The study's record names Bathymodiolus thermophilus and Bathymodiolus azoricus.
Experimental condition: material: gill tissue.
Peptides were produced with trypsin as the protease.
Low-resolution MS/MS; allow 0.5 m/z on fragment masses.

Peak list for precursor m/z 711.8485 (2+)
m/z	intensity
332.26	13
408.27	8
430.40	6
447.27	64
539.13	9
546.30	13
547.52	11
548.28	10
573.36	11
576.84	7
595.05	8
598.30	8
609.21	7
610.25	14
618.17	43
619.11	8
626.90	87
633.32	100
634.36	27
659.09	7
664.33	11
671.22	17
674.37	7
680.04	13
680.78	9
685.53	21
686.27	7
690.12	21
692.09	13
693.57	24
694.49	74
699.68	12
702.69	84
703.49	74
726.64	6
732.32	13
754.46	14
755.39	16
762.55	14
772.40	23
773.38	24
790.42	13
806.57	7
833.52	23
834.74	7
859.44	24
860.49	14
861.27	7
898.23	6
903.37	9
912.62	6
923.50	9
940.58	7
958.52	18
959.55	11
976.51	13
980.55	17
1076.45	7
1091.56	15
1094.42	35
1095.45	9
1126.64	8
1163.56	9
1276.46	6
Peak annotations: y3 +ANK at 332.26; y4 +D at 447.27; y5 +V at 546.30; y6 +S at 633.32; y7 +V at 732.32; y8 +T at 833.52; y9 +M(+15.99) at 980.55; y10 +N at 1094.42; y11^2+ +T at 598.30; y12^2+ +G at 626.90; b8 at 790.42; b10 +SV at 976.51; b11 +D at 1091.56; y10-H2O at 1076.45; b6-NH3 at 573.36; b7-NH3 at 674.37; b8-H2O at 772.40; b8-NH3 at 773.38; b9-H2O at 859.44; b10-H2O at 958.52; prec-H2O^2+ at 702.69; y6 13C at 634.36; b9-H2O 13C at 860.49; b10-H2O 13C at 959.55; y10 13C at 1095.45
Potential peptides: {"GLGTNM(+15.99)TVSVDANK": "very high"}
PTMs: oxidation on M6 | Formula: C57H99N17O23S | Calculated monoisotopic mass: 1421.6820 Da | Precursor error: +0.3 ppm | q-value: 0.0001 | Residues the ladder does not order: G1-L2, A12-K14